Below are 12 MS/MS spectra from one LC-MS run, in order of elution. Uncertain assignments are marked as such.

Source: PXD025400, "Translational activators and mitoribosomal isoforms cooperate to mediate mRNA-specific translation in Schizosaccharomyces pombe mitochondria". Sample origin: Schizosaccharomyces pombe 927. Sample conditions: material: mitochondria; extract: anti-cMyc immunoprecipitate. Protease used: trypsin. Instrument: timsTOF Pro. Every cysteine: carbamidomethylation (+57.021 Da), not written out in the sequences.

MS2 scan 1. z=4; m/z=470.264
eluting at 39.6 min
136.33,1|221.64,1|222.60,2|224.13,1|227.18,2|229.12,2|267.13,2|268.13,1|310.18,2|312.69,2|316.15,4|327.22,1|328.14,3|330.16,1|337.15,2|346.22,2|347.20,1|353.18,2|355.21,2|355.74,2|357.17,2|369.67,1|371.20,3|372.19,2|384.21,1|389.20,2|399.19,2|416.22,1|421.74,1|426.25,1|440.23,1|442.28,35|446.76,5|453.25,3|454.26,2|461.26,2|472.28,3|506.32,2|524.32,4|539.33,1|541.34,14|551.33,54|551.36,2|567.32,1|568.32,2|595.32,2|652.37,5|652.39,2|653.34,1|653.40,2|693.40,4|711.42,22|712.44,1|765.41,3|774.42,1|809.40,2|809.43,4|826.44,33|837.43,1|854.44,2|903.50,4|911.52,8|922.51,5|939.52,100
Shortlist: no peptide assigned

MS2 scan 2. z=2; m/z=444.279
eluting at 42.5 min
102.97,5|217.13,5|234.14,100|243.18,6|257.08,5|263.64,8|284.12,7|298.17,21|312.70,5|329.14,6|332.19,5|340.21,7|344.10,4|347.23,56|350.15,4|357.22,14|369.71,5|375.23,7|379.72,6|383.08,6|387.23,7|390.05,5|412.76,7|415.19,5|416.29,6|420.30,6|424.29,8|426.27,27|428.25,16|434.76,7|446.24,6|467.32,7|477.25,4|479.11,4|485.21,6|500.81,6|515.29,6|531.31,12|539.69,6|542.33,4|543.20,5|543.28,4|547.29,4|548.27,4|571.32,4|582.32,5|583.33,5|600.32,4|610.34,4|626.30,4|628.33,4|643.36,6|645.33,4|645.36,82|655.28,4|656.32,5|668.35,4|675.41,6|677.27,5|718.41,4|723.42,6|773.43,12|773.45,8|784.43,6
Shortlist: unknown

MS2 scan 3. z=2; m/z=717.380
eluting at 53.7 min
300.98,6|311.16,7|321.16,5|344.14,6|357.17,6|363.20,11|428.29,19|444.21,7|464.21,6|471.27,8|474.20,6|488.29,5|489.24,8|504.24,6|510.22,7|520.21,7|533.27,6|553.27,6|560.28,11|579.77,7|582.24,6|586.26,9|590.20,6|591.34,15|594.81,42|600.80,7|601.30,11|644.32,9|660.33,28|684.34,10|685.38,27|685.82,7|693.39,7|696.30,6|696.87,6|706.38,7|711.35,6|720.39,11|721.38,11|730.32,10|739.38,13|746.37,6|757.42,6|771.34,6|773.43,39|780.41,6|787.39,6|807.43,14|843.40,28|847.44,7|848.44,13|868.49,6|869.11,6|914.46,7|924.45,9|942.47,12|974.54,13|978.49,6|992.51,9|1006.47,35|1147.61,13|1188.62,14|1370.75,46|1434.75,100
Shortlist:
- RM(+15.99)PAEELYPLAK	tentative
Marked peaks:
1006.47 → b8
843.40 → b7
685.38 → precursor-64^2+
428.29 → y4
942.47 → b8-64
730.32 → b6
644.32 → b11^2+

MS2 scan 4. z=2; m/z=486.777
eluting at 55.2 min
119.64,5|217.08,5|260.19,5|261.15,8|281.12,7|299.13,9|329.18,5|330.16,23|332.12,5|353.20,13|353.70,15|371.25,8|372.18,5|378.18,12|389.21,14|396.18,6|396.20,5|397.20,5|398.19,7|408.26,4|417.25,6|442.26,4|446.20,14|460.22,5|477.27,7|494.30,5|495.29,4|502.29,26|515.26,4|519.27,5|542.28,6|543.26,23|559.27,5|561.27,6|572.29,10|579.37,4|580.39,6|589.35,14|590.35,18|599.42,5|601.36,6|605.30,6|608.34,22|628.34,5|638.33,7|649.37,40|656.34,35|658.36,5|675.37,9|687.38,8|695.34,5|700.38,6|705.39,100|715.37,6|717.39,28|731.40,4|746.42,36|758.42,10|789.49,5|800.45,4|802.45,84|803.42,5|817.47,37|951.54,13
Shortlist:
- VAPPNSFLK	leaning
Marked peaks:
705.39 → y6
802.45 → y7
656.34 → int. PPNSFL
543.26 → int. PPNSF
608.34 → y5
446.20 → int. PNSF
353.20 → y6^2+
687.38 → y6-18
477.27 → y4-17
494.30 → y4
695.34 → b7-18
260.19 → y2

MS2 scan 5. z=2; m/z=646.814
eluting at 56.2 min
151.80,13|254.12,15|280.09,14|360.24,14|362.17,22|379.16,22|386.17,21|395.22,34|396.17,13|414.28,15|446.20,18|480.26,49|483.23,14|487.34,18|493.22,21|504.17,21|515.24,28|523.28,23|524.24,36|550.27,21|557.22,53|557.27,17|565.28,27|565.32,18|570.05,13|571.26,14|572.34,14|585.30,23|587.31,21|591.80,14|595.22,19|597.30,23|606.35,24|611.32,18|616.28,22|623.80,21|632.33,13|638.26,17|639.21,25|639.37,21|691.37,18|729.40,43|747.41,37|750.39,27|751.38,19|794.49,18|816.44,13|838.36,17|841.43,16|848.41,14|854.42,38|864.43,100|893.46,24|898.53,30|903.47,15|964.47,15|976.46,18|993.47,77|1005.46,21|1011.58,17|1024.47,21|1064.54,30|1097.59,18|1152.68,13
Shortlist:
- DIAENNGVFSAR	leaning
Marked peaks:
864.43 → y8
993.47 → y9
480.26 → y4
524.24 → y10-17^2+
750.39 → y7
976.46 → y9-17

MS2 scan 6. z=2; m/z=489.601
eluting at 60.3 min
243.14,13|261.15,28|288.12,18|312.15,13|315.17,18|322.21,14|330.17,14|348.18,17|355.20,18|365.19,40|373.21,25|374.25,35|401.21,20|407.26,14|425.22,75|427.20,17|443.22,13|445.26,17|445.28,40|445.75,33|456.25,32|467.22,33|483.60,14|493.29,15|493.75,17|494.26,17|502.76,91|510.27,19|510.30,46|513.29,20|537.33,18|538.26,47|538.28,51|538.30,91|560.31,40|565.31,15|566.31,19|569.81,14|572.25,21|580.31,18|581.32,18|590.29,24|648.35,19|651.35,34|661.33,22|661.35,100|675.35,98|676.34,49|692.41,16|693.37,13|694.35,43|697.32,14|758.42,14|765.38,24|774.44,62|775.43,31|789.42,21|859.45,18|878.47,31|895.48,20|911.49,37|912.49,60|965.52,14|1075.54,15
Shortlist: unknown

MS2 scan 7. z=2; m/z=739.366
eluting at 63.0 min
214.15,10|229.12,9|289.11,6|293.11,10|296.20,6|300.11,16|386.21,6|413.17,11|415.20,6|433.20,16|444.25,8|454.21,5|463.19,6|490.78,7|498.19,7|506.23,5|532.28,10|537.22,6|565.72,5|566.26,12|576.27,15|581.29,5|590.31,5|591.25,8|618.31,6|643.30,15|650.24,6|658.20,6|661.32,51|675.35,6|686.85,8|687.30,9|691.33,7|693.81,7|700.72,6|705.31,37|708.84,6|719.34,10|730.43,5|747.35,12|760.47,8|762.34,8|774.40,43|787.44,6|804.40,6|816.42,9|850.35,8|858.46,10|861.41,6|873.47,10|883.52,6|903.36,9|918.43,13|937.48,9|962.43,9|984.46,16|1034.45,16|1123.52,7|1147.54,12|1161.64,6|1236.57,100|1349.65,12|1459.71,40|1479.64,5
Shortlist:
- QLPSDYLEVNDGK	fairly confident
Modified residues: none
Bonds covered: 7 of 12
Protein: Large ribosomal subunit protein mL44 (mrpl3, O43042)
Marked peaks:
1236.57 → y11
661.32 → y6
774.40 → y7
705.31 → int. PSDYLE
433.20 → y4
643.30 → y6-18
576.27 → int. PSDYL
1349.65 → y12
214.15 → a2
532.28 → y5
687.30 → b6-17
937.48 → y8
415.20 → y4-18

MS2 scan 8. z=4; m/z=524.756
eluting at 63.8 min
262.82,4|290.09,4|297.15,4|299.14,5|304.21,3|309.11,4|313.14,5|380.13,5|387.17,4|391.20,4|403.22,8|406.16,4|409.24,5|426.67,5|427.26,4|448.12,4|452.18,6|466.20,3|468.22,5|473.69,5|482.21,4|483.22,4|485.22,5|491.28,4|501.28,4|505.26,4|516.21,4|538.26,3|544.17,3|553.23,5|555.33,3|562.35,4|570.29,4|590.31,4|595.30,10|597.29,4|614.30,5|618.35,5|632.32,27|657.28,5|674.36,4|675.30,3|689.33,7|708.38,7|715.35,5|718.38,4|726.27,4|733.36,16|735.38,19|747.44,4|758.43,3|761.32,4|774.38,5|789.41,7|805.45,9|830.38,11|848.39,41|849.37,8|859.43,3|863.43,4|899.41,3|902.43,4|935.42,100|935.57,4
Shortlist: no confident match

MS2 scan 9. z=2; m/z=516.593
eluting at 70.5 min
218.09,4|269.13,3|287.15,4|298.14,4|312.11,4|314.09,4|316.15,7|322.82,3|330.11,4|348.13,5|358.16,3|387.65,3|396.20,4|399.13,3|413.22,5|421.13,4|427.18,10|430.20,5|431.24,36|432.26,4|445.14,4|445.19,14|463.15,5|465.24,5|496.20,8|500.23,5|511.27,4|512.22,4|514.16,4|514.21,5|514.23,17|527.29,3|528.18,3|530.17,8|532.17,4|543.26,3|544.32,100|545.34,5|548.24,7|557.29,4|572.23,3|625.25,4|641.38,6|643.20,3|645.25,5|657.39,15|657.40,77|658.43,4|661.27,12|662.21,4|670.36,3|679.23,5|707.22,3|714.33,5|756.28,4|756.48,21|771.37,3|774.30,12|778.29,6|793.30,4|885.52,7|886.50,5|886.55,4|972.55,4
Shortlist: no peptide assigned

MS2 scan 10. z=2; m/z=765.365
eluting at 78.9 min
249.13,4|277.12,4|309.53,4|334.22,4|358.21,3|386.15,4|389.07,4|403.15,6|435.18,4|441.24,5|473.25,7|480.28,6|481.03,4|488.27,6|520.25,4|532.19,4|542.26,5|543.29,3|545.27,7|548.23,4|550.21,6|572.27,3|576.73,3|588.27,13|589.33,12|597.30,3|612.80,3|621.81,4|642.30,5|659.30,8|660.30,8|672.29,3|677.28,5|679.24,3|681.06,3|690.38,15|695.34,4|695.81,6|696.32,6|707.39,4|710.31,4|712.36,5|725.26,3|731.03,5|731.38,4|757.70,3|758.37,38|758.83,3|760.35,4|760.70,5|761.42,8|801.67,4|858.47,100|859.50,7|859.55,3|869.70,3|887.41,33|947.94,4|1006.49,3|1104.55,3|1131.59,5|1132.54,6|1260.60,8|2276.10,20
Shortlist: unassigned

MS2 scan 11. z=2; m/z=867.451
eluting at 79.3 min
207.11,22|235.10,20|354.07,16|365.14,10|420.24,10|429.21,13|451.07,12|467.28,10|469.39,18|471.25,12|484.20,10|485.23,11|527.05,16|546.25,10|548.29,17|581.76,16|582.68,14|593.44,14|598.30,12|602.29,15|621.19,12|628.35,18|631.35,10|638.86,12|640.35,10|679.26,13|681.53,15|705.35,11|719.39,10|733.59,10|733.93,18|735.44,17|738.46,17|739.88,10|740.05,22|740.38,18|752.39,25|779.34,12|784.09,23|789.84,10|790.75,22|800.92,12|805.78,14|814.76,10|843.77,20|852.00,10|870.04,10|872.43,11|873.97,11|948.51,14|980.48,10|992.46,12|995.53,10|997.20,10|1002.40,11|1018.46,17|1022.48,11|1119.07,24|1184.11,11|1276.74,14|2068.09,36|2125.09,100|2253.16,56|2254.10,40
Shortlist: unidentified

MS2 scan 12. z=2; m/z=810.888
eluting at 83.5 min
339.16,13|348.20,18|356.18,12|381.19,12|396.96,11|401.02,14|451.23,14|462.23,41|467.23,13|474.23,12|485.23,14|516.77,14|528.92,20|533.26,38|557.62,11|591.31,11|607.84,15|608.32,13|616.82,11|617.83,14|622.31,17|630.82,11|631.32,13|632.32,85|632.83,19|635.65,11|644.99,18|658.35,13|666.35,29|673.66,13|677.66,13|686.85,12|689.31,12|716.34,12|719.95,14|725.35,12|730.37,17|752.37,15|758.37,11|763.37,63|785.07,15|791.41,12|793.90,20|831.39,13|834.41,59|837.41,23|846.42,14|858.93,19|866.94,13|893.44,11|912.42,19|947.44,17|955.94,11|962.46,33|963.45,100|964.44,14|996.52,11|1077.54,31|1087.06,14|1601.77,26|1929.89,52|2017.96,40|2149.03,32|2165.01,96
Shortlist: no confident match